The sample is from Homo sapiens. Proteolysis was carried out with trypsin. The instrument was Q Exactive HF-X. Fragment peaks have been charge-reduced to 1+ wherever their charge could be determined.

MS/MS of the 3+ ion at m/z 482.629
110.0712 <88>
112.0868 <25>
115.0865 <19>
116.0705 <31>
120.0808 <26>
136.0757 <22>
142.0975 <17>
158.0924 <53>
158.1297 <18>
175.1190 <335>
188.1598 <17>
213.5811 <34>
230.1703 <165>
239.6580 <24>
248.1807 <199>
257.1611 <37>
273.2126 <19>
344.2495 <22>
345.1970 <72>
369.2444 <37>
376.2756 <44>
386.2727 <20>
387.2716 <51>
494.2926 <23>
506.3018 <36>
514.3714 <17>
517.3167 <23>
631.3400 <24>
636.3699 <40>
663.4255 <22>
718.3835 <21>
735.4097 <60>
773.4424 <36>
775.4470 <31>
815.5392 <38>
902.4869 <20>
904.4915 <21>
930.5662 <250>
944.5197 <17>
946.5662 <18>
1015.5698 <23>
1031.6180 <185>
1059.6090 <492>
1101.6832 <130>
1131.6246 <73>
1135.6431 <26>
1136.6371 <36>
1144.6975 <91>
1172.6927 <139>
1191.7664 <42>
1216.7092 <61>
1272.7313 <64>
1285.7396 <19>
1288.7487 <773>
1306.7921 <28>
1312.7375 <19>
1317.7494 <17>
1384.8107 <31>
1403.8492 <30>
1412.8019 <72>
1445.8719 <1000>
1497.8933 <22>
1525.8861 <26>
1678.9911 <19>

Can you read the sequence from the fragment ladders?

The precursor at m/z 482.629, charge 3+, has a neutral mass of 1444.865 Da.

y ladder, read from the C-terminal end, beginning with water plus a proton (19.018):
y1 175.1190: +156.1012 = R
y3 387.2716: +212.1526 = possibly L/I + V (order not shown)
y5 631.3400: +244.0684 = possibly D + E, or M(+15.99) + P (order not shown)
y7 1101.6832: +470.3432 = possibly K(+229.16) + L/I (order not shown)
The last y ion falls 344.19 short of MH+, which corresponds to D with the terminal +229.16

The b ladder begins at 1.007 (a proton) and is read from the N-terminus:
b1 345.1970: +344.1897 = D with the terminal +229.16
b3 815.5392: +470.3422 = possibly K(+229.16) + L/I (order not shown)
b4 930.5662: +115.0270 = D
b5 1059.6090: +129.0428 = E
b6 1172.6927: +113.0837 = L/I
What is left from the last b ion to MH+ less water: 255.17 = possibly R + V (order not shown)

The complement of y 175.1190 lies 99.07 from b 1172.6927: V

These steps get as far as [TMT6plex]-D<470.3422>DELVR, leaving the gaps open. Mass does not tell L from I, so L stands for either.

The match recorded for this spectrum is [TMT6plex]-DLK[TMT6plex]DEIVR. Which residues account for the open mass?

- LK[TMT6plex]: calculated 470.342, observed 470.3422
Whole peptide: calculated 1444.866 Da, measured 1444.865.

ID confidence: almost certain, 99%
Interpreted peaks: y1+ +R 175.1190, y3+ +IV 387.2716, y5+ +DE 631.3400, y7+ +LK[TMT6plex] 1101.6832, b1+ +[TMT6plex]-D 345.1970, b3+ +LK[TMT6plex] 815.5392, b4+ +D 930.5662, b5+ +E 1059.6090, b6+ +I 1172.6927, y1-NH3+ 158.0924, y2-NH3+ 257.1611, a5+ 1031.6180, a6+ 1144.6975, precursor+ 1445.8719, imm R-NH3 112.0868, intact tag 230.1703